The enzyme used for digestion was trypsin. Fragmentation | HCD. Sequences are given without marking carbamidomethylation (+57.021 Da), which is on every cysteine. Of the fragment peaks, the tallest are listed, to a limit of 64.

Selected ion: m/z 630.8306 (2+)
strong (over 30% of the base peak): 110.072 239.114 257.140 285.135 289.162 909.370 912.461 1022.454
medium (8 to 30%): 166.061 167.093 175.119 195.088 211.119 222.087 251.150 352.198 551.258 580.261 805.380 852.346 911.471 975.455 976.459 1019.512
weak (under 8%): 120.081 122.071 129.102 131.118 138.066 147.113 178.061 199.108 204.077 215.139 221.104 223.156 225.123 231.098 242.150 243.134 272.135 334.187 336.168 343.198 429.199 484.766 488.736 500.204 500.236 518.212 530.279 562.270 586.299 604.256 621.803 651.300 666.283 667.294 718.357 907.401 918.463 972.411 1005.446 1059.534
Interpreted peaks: 175.12 y1 | 805.38 y7 | 918.46 y8 | 1019.51 y9 | 242.15 b2 | 343.20 b3 | 225.12 b2-NH3
Leading candidate: LQTLSQDVNSR [0.90]
Error: -0.3 ppm; Matched intensity: 6%; Bonds covered: 4 of 10; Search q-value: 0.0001; Measured neutral mass: 1259.647 Da; Residues whose order the peaks leave open: L1-Q2, S5-S10